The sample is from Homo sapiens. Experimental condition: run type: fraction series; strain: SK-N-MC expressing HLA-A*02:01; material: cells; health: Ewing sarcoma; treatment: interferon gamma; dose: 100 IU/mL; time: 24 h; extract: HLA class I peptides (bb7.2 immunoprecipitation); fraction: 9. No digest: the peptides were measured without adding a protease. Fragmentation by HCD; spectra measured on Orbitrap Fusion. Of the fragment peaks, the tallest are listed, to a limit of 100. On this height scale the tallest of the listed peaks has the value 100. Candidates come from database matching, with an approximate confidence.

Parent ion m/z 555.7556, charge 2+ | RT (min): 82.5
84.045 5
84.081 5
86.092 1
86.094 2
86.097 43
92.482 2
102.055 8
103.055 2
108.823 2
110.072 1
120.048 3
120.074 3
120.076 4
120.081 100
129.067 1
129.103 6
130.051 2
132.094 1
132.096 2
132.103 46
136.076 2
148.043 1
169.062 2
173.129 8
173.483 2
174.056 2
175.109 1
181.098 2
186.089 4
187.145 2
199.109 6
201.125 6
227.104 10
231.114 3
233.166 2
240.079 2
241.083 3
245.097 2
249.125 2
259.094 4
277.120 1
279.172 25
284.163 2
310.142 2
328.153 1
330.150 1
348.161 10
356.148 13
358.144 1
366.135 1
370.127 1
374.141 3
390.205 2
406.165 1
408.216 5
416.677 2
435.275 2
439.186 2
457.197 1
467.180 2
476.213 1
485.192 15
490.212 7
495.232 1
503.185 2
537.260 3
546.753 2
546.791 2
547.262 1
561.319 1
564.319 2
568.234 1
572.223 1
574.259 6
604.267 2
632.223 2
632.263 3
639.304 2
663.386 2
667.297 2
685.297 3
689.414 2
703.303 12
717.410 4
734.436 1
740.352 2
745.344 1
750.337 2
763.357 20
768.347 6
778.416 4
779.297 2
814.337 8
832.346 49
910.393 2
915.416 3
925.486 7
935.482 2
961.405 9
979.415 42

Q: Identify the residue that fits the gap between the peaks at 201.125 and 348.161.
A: The match is methionine (M) with oxidation: gap 147.036, residue mass 147.035.

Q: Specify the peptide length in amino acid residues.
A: Peptide length = 9 residues.

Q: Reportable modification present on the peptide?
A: Yes, modified as follows: oxidation on M3.

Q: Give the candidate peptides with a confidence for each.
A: SLM[Oxidation]PEEEFL
Match probability: 0.99
Close rivals: none found

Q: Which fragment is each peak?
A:
  84.05 immonium E-H2O
  86.10 immonium L/I
  102.06 immonium E
  120.08 immonium F
  132.10 y1
  173.13 a2
  199.11 int PE-CO
  201.13 b2
  227.10 int PE
  241.08 int EE-H2O
  245.10 int M[Oxidation]P
  249.13 int EF-CO
  259.09 int EE
  277.12 int EF
  279.17 y2
  284.16 b3-CH4SO
  330.15 b3-H2O
  348.16 b3
  356.15 int PEE
  374.14 int M[Oxidation]PE
  390.21 y3-H2O
  406.17 int EEF
  408.22 y3
  485.19 int PEEE
  503.19 int M[Oxidation]PEE
  537.26 y4
  546.75 prec-H2O 2+
  574.26 b5
  632.26 int PEEEF
  639.30 b6-CH4SO
  685.30 b6-H2O
  703.30 b6
  745.34 y6-H2O
  763.36 y6
  768.35 b7-CH4SO
  814.34 b7-H2O
  832.35 b7
  910.39 y7
  915.42 b8-CH4SO
  961.41 b8-H2O
  979.42 b8

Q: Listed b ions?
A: b2, b3, b5, b6, b7 and b8.

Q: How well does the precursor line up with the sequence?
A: The theoretical value, m/z 555.7548, yields a relative error of +1.4 ppm.